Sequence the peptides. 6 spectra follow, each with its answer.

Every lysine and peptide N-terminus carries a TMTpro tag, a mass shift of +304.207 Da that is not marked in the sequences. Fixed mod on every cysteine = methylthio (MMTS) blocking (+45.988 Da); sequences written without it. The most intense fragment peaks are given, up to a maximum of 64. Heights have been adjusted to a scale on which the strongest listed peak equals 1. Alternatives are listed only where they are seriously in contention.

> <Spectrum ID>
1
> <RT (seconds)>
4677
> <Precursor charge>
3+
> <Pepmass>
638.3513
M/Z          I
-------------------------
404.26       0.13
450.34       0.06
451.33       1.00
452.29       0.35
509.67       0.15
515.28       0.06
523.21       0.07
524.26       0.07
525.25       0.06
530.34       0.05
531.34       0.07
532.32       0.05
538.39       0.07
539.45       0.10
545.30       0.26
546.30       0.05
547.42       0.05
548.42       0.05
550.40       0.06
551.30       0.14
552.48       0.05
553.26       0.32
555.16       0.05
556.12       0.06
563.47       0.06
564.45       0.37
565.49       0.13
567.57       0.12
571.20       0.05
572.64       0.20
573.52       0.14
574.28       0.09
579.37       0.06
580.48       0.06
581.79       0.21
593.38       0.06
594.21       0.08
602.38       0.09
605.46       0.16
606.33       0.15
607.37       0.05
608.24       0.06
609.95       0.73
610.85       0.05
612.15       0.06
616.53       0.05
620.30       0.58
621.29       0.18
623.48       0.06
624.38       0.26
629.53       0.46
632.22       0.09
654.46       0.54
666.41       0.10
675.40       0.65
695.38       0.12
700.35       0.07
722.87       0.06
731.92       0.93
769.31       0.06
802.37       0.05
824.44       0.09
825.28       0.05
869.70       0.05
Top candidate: DMEPQLAEMIK
Reliability: 90%
Theoretical neutral mass: 1912.0295 Da; Precursor error: +1.3 ppm; Cleavages seen: 6 of 10; Measured neutral mass: 1912.032 Da
Fragment ions: 451.33 is y1, 564.45 is y2, 695.38 is y3, 824.44 is y4, 551.30 is b2, 509.67 is b6²⁺, 545.30 is b7²⁺, 609.95 is b8²⁺, 675.40 is b9²⁺, 731.92 is b10²⁺, 666.41 is b9-H2O²⁺, 452.29 is y1 13C, 552.48 is b2 13C, 565.49 is y2 13C, 825.28 is y4 13C

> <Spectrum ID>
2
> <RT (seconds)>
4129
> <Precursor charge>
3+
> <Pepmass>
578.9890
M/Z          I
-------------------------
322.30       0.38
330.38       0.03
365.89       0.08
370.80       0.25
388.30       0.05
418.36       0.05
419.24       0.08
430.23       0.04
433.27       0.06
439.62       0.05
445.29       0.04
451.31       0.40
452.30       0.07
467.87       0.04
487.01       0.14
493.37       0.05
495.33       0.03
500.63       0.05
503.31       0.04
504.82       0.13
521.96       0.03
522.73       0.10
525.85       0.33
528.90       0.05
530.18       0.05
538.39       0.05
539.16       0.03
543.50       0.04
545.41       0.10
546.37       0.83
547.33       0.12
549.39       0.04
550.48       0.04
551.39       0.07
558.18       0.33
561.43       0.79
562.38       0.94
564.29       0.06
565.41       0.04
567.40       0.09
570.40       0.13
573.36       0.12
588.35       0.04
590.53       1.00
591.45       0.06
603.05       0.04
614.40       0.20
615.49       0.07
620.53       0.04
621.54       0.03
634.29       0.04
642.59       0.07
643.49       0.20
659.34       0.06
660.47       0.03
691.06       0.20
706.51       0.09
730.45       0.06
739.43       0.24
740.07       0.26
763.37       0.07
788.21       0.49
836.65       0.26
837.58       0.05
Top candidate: IAVAAQNCYK
Reliability: 90%
Theoretical neutral mass: 1733.9454 Da; Precursor error: -0.1 ppm; Cleavages seen: 6 of 9; Measured neutral mass: 1733.945 Da
Fragment ions: 451.31 is y1, 614.40 is y2, 763.37 is y3, 503.31 is y5²⁺, 418.36 is b1, 588.35 is b3, 730.45 is b5, 365.89 is b5²⁺, 487.01 is b7²⁺, 561.43 is b8²⁺, 570.40 is b3-H2O, 573.36 is precursor-H2O³⁺, 452.30 is y1 13C, 615.49 is y2 13C

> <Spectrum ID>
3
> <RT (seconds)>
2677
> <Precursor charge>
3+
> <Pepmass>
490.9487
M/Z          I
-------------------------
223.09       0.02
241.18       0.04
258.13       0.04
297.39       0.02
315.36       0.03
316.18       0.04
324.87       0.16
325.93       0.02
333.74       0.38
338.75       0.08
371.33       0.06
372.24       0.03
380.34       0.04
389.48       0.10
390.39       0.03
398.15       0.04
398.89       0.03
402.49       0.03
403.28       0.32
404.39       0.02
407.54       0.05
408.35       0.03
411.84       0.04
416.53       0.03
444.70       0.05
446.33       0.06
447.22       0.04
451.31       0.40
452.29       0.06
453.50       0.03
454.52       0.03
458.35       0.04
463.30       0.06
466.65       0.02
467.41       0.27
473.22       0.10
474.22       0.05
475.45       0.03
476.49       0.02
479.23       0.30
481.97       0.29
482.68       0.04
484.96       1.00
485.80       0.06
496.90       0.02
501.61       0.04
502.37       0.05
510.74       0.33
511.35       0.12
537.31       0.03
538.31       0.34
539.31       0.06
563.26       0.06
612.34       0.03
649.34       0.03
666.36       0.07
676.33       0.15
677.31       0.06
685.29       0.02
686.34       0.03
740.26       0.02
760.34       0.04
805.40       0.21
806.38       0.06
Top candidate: EELEQSK
Reliability: 98%
Theoretical neutral mass: 1469.8223 Da; Precursor error: +1.4 ppm; Cleavages seen: 5 of 6; Measured neutral mass: 1469.824 Da
Fragment ions: 451.31 is y1, 538.31 is y2, 666.36 is y3, 333.74 is y3²⁺, 398.15 is y4²⁺, 563.26 is b2, 676.33 is b3, 805.40 is b4, 403.28 is b4²⁺, 467.41 is b5²⁺, 510.74 is b6²⁺, 389.48 is y4-H2O²⁺, 484.96 is precursor-H2O³⁺, 452.29 is y1 13C, 539.31 is y2 13C, 677.31 is b3 13C, 806.38 is b4 13C

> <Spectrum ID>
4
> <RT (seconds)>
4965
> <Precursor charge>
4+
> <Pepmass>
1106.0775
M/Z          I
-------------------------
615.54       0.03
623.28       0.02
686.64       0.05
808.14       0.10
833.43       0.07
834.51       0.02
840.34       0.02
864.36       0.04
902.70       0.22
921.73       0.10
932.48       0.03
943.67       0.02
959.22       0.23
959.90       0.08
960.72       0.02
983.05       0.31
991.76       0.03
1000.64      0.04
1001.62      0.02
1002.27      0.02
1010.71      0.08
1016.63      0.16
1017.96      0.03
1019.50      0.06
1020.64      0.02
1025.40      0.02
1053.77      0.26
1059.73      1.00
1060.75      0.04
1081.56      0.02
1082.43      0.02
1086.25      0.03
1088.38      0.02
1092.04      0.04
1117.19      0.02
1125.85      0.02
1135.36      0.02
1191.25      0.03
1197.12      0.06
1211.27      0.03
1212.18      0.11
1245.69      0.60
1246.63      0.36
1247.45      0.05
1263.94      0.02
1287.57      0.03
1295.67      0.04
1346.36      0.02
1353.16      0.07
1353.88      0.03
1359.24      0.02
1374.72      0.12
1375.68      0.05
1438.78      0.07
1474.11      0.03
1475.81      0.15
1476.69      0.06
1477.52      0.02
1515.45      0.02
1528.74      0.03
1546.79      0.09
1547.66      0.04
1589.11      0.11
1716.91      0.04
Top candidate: RPEAAKEEAAWASSSAGNPADGLATEPESVFALDVLR
Reliability: 99%
Theoretical neutral mass: 4420.2796 Da; Precursor error: +0.3 ppm; Cleavages seen: 12 of 36; Measured neutral mass: 4420.281 Da
Fragment ions: 833.43 is y7, 932.48 is y8, 1019.50 is y9, 1245.69 is y11, 1374.72 is y12, 1475.81 is y13, 1546.79 is y14, 1716.91 is y16, 1000.64 is y19²⁺, 1287.57 is y26²⁺, 808.14 is b18³⁺, 1295.67 is b20²⁺, 1353.16 is b21²⁺, 902.70 is b21³⁺, 921.73 is b22³⁺, 959.22 is b23³⁺, 983.05 is b24³⁺, 1016.63 is b25³⁺, 1589.11 is b26²⁺, 1059.73 is b26³⁺, 1528.74 is y14-H2O, 834.51 is y7 13C, 1020.64 is y9 13C, 1246.63 is y11 13C, 1375.68 is y12 13C, 1476.69 is y13 13C, 1547.66 is y14 13C

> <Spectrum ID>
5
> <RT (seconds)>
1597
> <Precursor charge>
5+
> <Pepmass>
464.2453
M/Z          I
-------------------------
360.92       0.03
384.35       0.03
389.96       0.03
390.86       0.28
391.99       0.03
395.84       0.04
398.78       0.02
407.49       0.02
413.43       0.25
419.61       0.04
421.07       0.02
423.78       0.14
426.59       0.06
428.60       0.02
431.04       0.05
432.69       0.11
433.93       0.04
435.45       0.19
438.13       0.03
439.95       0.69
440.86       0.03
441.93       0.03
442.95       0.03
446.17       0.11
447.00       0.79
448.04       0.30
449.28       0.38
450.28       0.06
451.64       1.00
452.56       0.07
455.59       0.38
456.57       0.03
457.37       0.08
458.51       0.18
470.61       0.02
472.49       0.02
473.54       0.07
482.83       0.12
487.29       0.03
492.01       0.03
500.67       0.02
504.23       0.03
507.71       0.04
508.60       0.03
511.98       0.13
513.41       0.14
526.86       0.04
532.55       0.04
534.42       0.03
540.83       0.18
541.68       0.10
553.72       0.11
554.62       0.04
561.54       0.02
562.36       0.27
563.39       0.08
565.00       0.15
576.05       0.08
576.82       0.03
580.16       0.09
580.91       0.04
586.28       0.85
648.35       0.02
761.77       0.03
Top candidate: SGLPHM[Oxidation]HSQLEHRPSQR
Reliability: 98%
Theoretical neutral mass: 2316.1830 Da; Precursor error: +3.1 ppm; Cleavages seen: 6 of 16; Measured neutral mass: 2316.190 Da
Fragment ions: 487.29 is y4, 390.86 is y6²⁺, 511.98 is y8²⁺, 413.43 is y10³⁺, 586.28 is y14³⁺, 449.28 is b2, 562.36 is b3, 540.83 is b7²⁺, 432.69 is b9³⁺, 513.41 is b11³⁺, 450.28 is b2 13C, 563.39 is b3 13C

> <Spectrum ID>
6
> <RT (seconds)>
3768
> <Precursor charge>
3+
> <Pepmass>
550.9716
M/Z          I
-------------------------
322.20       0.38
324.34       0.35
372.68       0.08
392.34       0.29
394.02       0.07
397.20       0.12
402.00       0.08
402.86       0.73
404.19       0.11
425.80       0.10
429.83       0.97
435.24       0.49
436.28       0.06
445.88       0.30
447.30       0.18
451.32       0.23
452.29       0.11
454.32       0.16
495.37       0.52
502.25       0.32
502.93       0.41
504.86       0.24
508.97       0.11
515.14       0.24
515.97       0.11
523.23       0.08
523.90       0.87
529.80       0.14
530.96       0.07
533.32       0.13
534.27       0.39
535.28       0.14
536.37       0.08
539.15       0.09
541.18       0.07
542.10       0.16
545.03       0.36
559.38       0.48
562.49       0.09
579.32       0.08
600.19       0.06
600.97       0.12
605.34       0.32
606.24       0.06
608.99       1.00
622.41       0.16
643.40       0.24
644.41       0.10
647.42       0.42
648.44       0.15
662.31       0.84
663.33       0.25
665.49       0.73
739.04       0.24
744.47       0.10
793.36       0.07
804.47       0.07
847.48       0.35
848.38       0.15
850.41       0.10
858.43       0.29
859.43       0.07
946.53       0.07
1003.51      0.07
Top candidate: AAPVTGGMGAVLM[Oxidation]R
Reliability: 99%
Theoretical neutral mass: 1649.8918 Da; Precursor error: +0.7 ppm; Cleavages seen: 11 of 13; Measured neutral mass: 1649.893 Da
Fragment ions: 322.20 is y2, 435.24 is y3, 534.27 is y4, 605.34 is y5, 662.31 is y6, 793.36 is y7, 397.20 is y7²⁺, 850.41 is y8, 425.80 is y8²⁺, 454.32 is y9²⁺, 504.86 is y10²⁺, 447.30 is b2, 643.40 is b4, 744.47 is b5, 858.43 is b7, 429.83 is b7²⁺, 495.37 is b8²⁺, 523.90 is b9²⁺, 559.38 is b10²⁺, 608.99 is b11²⁺, 665.49 is b12²⁺, 739.04 is b13²⁺, 545.03 is precursor-H2O³⁺, 436.28 is y3 13C, 535.28 is y4 13C, 606.24 is y5 13C, 644.41 is b4 13C, 663.33 is y6 13C, 859.43 is b7 13C

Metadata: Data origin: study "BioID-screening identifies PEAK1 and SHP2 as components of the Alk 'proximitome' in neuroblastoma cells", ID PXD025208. Species sampled: Homo sapiens. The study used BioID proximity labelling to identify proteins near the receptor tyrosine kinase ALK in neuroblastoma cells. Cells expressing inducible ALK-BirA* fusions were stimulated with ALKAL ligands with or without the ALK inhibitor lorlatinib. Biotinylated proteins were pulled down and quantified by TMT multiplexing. Conditions of this sample: strain: neuroblastoma cell line expressing inducible ALK-BirA*; material: cells; extract: streptavidin pull-down of biotinylated proteins. The protein sample was treated with trypsin for digestion. Mass spectrometer: Orbitrap Fusion Lumos. Fragmentation method: CID. The fragment scans are low resolution (about ±0.5 m/z).